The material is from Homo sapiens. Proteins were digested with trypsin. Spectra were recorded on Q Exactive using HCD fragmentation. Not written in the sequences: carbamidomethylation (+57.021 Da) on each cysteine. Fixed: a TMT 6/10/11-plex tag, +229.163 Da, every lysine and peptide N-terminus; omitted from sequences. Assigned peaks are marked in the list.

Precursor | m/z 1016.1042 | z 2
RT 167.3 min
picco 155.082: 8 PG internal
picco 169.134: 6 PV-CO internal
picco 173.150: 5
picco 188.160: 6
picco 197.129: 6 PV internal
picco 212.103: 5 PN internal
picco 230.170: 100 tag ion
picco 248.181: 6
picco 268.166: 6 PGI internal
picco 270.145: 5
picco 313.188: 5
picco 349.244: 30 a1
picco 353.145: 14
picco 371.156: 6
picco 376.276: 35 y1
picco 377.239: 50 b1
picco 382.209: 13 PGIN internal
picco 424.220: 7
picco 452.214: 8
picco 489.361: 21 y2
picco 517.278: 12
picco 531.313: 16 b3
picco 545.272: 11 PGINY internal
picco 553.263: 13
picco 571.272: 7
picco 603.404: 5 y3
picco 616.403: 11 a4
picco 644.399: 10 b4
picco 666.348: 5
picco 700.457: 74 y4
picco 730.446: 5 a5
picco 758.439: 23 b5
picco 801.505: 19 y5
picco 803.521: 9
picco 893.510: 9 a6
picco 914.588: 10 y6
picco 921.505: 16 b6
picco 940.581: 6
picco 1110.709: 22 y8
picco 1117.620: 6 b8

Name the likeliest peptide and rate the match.
FPGINYPVLTPNLK
Reliability: firm
Also possible: n/a

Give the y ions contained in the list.
y1, y2, y3, y4, y5, y6 and y8.